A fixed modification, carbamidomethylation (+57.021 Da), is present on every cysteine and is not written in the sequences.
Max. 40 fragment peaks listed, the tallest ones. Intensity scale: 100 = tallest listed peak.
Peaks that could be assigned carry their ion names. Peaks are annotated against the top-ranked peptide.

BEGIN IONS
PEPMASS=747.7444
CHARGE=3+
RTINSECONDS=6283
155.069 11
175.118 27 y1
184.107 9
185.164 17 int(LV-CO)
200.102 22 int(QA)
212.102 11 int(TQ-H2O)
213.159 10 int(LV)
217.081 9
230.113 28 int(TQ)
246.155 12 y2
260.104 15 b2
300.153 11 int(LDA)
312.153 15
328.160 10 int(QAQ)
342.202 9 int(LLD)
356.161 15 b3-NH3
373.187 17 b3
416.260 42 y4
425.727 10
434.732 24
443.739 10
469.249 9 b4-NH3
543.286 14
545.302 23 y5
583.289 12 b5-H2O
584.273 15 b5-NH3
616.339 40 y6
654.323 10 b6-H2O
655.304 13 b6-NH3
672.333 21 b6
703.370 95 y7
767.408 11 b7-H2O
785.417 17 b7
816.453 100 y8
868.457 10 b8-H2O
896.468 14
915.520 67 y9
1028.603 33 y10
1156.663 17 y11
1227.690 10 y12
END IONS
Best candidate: QMLLDALTQAQLVLSAEGLAR
Confidence in the match: 0.99
Alternative assignments: none close
Precursor mass error: -3.8 ppm | Matched intensity: 87% | Bonds covered: 15 of 20 | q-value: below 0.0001 | Species: Nitrospira moscoviensis | Residues the ladder does not order: Q1-M2, L4-A6, T8-Q9, G18-L19

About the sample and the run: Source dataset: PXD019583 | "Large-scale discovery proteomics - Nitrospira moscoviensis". The sample originates from Nitrospira moscoviensis. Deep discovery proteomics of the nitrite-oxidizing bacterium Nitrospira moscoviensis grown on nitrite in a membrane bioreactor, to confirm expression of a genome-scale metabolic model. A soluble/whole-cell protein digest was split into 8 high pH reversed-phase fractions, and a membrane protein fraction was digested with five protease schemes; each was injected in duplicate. Experimental condition: run type: fraction series; strain: M-1; genome: NZ_CP011801.1; material: cells; medium: NOB mineral salts medium with nitrite; setting: membrane bioreactor, steady state; extract: soluble protein fraction, high pH reversed-phase fractionated; fraction: high pH fraction 8. Digestion protease: trypsin. Instrument | Q Exactive.